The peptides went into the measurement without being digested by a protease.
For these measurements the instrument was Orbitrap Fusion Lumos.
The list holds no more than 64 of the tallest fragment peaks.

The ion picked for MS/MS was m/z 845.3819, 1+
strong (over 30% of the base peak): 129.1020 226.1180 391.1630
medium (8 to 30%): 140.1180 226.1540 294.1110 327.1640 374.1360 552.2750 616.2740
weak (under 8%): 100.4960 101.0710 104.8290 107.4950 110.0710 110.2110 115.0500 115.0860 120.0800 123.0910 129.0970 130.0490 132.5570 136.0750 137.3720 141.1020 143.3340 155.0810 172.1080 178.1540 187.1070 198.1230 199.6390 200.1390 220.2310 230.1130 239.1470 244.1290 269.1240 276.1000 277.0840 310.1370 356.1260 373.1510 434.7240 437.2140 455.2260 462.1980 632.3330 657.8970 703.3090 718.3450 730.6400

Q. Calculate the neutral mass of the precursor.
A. In daltons, 844.375, from (m/z − 1.00728) × 1.

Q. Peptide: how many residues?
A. Residues: 9.

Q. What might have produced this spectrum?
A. AASPGAPQM[Oxidation]
How sure: 99%
Close rivals: none in contention

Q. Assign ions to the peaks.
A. imm Q (101.0710), a2 (115.0860), internal-PG (155.0810), internal-PQ-CO (198.1230), internal-PQ (226.1180), b3 (230.1130), y2-H2O (276.1000), y2 (294.1110), b4 (327.1640), y3-H2O (373.1510), y3 (391.1630), b6-H2O (437.2140), b6 (455.2260), y4 (462.1980), b7 (552.2750), y6 (616.2740), y7 (703.3090)